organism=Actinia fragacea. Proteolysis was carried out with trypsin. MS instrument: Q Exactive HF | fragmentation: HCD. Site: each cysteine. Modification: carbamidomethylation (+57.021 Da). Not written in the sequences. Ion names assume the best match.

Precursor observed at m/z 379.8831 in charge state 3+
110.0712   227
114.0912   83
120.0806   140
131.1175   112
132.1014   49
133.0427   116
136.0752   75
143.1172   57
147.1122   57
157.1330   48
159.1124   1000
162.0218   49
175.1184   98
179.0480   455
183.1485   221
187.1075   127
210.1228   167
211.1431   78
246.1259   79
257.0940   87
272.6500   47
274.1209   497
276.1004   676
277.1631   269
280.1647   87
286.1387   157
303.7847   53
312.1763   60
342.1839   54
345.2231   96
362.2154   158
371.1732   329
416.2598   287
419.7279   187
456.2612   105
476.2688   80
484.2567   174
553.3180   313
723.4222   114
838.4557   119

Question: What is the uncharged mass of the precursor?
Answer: Taking the proton mass 1.00728 off the m/z and then multiplying by 3 gives 1136.627 Da.

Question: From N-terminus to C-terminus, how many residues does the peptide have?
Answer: Number of residues: 11.

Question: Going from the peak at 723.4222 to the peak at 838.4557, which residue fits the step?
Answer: Here the gap is 115.0335, a match for aspartate (D) with its residue mass of 115.0269.

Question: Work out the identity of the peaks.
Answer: 175.1184 (y1), 345.2231 (y3), 416.2598 (y4), 553.3180 (y5), 277.1631 (y5++), 723.4222 (y7), 362.2154 (y7++), 838.4557 (y8), 419.7279 (y8++), 476.2688 (y9++), 187.1075 (b2), 159.1124 (a2), 286.1387 (internal-IDG), 110.0712 (immonium H)

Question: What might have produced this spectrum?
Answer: SVIDGIHALGR, probability 0.99

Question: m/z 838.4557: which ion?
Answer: m/z 838.4557 is y8: the last 8 residues (DGIHALGR), charge 1+.

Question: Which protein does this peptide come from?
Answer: Transgelin-3-like (LOC116290246, A0A6P8H9H3, Actinia tenebrosa), residues 119 to 129.